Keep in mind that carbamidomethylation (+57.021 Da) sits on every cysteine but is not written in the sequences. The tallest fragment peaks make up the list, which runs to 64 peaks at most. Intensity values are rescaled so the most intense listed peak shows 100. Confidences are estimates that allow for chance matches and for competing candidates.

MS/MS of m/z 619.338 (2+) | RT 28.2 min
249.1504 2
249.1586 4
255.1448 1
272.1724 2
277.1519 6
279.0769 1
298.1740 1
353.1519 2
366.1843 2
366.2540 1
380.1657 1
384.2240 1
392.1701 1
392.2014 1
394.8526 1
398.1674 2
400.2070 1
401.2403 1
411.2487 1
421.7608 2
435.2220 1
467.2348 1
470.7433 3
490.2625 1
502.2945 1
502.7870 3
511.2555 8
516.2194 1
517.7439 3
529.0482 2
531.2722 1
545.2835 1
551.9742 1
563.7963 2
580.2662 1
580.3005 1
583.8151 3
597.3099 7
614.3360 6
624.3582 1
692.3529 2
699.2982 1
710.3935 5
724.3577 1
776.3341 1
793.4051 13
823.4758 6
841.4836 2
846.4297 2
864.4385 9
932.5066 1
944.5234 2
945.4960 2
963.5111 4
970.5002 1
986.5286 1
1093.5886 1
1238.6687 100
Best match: AYYLLGERPR
How sure: 99%
Modifications: none
Elemental formula: C57H88N16O15
Calculated mass: 1236.6615 Da
Matched intensity: 19%
Cleavages seen: 6 of 9
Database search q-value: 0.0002
Protein's organism: Caulobacter vibrioides
Neutral mass: 1236.661 Da
Order not shown by the fragments: G6-R8, P9-R10
Ion assignments:
| m/z | ion |
|---|---|
| 272.1724 | y2 |
| 614.3360 | y5 |
| 502.2945 | y8(2+) |
| 583.8151 | y9(2+) |
| 398.1674 | b3 |
| 511.2555 | b4 |
| 255.1448 | y2-NH3 |
| 411.2487 | y3-NH3 |
| 597.3099 | y5-NH3 |
| 710.3935 | y6-NH3 |
| 823.4758 | y7-NH3 |
| 986.5286 | y8-NH3 |
| 380.1657 | b3-H2O |

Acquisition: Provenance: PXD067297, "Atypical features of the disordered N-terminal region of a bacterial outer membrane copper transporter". organism=Caulobacter vibrioides NA1000. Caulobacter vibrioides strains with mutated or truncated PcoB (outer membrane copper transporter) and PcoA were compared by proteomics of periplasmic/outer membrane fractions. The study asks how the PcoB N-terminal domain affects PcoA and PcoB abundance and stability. For digestion, trypsin was used. Mass spectrometer used: timsTOF Pro.